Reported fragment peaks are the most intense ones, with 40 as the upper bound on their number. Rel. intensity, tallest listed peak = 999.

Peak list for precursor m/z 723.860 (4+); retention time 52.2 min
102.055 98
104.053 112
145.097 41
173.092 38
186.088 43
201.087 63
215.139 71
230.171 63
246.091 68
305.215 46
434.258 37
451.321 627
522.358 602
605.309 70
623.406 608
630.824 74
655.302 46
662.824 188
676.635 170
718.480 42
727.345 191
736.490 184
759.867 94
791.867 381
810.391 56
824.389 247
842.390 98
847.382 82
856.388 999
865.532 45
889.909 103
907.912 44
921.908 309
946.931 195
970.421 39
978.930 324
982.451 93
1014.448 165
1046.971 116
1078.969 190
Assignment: (+304.21)-EM(+15.99)TERLEDEEEMNAELTAK(+304.21), 99%
PTMs: a TMTpro tag on the N-terminus, oxidation on M2 and a TMTpro tag on K19
Molecular formula: C107[13C]14H200N26[15N]4O46S2
Intensity explained: 80%
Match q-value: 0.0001
Order taken from the database: M2-E7
Fragment assignments:
- 102.055: Imm-E
- 104.053: Imm-M
- 145.097: int(TA-CO)
- 173.092: int(TA)
- 186.088: int(NA)
- 201.087: int(AE)
- 215.139: int(LT)
- 246.091: int(MN)
- 305.215: cleaved tag
- 434.258: b1
- 451.321: y1
- 522.358: y2
- 605.309: b7 2+
- 623.406: y3
- 662.824: b8 2+
- 718.480: y4-H2O
- 727.345: b9 2+
- 736.490: y4
- 791.867: b10 2+
- 847.382: b11-H2O 2+
- 856.388: b11 2+
- 865.532: y5
- 921.908: b12 2+
- 970.421: b13-NH3 2+
- 978.930: b13 2+
- 1014.448: b14 2+
- 1078.969: b15 2+

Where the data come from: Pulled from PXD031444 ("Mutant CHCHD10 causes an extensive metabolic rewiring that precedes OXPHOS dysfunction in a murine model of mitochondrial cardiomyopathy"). The sample is from Mus musculus. Sample conditions: material: heart. The peptides come from proteins digested with trypsin. Spectra were recorded on Orbitrap Fusion Lumos using HCD fragmentation.